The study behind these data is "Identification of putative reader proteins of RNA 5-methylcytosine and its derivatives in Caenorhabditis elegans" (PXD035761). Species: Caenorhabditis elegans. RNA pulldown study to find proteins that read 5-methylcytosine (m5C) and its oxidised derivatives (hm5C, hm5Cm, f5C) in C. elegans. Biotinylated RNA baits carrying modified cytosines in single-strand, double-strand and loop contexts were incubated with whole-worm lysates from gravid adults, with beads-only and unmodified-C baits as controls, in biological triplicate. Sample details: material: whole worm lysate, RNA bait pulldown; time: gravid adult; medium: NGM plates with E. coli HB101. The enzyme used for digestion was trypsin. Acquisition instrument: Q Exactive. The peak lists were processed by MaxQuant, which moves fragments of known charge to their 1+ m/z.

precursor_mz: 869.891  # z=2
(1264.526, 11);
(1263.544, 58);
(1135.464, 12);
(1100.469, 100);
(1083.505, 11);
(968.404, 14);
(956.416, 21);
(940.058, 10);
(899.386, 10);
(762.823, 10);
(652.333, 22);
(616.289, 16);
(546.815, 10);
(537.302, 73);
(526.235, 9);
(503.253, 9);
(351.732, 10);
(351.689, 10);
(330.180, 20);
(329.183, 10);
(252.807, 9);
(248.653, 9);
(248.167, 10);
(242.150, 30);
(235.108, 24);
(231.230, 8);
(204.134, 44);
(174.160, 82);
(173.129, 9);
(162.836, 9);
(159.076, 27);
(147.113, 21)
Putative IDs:
* FSIQYGSGSC[Carbamidomethyl]N[Deamidated]GYLGK	0.99
Modifications: carbamidomethylation on C10 and deamidation on N11; Chemical formula: C76H111N19O26S; Calculated mass: 1737.7668 Da; Matched intensity: 60%; Backbone bonds with an ion: 9 of 15; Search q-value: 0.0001; Source protein: Aspartic protease 1 (asp-1, G5EEI4); Neutral mass: 1737.767 Da; Residues the ladder does not order: F1-S2, I3-Q4, G6-S7, S9-C10, G12-L14
Peak identities: y1 147.113 | y2 204.134 | b2 235.108 | internal IQ 242.150 | internal SIQ 329.183 | b3-H2O 330.180 | y5 537.302 | y6 652.333 | y8 899.386 | y9 956.416 | y11 1100.469 | y12 1263.544